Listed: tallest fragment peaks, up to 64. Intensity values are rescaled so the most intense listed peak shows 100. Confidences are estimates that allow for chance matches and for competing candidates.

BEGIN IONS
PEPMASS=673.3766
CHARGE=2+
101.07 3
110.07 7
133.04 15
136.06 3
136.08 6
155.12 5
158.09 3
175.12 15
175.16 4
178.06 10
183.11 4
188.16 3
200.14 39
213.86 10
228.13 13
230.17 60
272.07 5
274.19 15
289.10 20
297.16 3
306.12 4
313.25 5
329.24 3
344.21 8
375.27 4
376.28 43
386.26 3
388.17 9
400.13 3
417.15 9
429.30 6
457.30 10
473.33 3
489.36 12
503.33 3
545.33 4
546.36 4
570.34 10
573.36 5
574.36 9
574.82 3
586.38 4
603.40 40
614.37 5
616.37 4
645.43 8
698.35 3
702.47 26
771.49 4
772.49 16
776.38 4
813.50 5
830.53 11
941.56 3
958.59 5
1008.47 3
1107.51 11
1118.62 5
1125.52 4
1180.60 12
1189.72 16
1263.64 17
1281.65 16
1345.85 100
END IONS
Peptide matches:
  NIC[Carbamidomethyl]QQVNIK[TMT6plex], firm
Molecular formula: C54[13C]4H101N16[15N]O17S
Calculated mass: 1344.7387 Da
Matched intensity: 42%
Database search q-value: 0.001
Source protein: Eukaryotic translation initiation factor 3 subunit A (EIF3A, Q14152)
Position in protein: 76-84
Precursor neutral mass: 1344.739 Da
Order not fixed by the main ion series: N1-I2
Assigned peaks: imm(Q) 101.07, imm(C(cam)) 133.04, a2 200.14, b2 228.13, intact tag 230.17, y1 376.28, b3 388.17, int(C[Carbamidomethyl]QQ) 417.15, y2 489.36, y3-NH3 586.38, y3 603.40, y4 702.47, y5-NH3 813.50, y5 830.53, y6-NH3 941.56, y6 958.59, y7 1118.62

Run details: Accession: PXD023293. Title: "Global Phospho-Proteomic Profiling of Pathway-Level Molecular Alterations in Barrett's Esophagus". In terms of species, the sample is from Homo sapiens. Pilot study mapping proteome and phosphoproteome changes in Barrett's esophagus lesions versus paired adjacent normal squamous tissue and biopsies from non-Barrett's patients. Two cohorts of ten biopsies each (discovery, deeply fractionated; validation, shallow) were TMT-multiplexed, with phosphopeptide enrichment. Sample conditions: material: esophageal biopsy; multiplexed: Barrett's esophagus, paired adjacent normal and non-Barrett's control biopsies. The protease used was trypsin. Instrument used: Q Exactive HF-X. The peak lists were processed by MaxQuant, which moves fragments of known charge to their 1+ m/z.